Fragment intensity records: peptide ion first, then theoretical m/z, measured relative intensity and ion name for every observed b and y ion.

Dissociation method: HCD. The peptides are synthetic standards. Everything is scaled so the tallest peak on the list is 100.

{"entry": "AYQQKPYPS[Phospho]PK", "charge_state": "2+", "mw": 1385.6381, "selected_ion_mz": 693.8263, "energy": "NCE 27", "peakList": {"147.113": [4, "y1"], "235.108": [27, "b2"], "244.166": [58, "y2"], "363.166": [32, "b3"], "411.164": [3, "y3"], "491.225": [27, "b4"], "508.217": [38, "y4"], "576.776": [18, "y9^2"], "619.320": [12, "b5"], "658.308": [19, "y10^2"], "716.373": [4, "b6"], "768.333": [100, "y6"], "879.436": [41, "b7"], "896.428": [30, "y7"], "1024.486": [6, "y8"]}}

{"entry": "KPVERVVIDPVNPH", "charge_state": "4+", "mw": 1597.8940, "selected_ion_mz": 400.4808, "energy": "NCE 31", "peakList": {"156.077": [100, "y1"], "226.155": [3, "b2"], "253.130": [30, "y2"], "282.150": [13, "y5^2"], "305.687": [3, "b5^2"], "355.221": [5, "b6^2"], "367.172": [21, "y3"], "404.756": [35, "b7^2"], "461.298": [23, "b8^2"], "466.241": [9, "y4"], "518.811": [86, "b9^2"], "563.294": [7, "y5"], "567.338": [15, "b10^2"], "709.436": [1, "b6"], "808.504": [3, "b7"], "1036.615": [6, "b9"]}}

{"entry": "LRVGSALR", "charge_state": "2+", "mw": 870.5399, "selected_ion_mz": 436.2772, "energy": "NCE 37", "peakList": {"175.119": [96, "y1"], "257.161": [1, "b5^2"], "270.192": [16, "b2"], "288.203": [4, "y2"], "292.679": [1, "b6^2"], "359.240": [5, "y3"], "379.735": [13, "y7^2"], "446.272": [9, "y4"], "503.294": [62, "y5"], "513.314": [16, "b5"], "584.352": [74, "b6"], "602.362": [100, "y6"], "697.436": [16, "b7"]}}

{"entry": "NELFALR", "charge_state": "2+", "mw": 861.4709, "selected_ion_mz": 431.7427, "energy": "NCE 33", "peakList": {"175.119": [41, "y1"], "244.093": [30, "b2"], "253.658": [3, "y4^2"], "288.203": [12, "y2"], "357.177": [8, "b3"], "359.240": [35, "y3"], "506.309": [100, "y4"], "619.393": [63, "y5"], "748.435": [9, "y6"]}}

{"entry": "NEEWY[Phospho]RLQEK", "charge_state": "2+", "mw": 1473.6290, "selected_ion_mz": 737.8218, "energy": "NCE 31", "peakList": {"147.113": [49, "y1"], "244.093": [100, "b2"], "276.155": [39, "y2"], "373.135": [57, "b3"], "551.758": [13, "y7^2"], "616.279": [23, "y8^2"], "673.399": [15, "y5"], "680.800": [39, "y9^2"], "916.429": [39, "y6"], "1102.508": [80, "y7"], "1199.488": [43, "b8"], "1328.531": [21, "b9"]}}

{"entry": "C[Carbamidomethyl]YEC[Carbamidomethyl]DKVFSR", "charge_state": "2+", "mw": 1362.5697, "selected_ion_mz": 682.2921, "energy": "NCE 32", "peakList": {"175.119": [22, "y1"], "262.151": [23, "y2"], "324.101": [42, "b2"], "409.219": [53, "y3"], "453.144": [39, "b3"], "456.224": [16, "y7^2"], "508.288": [36, "y4"], "520.745": [22, "y8^2"], "602.277": [29, "y9^2"], "613.174": [4, "b4"], "636.383": [48, "y5"], "728.201": [4, "b5"], "751.410": [37, "y6"], "911.440": [78, "y7"], "955.365": [8, "b7"], "1040.483": [100, "y8"], "1203.546": [12, "y9"]}}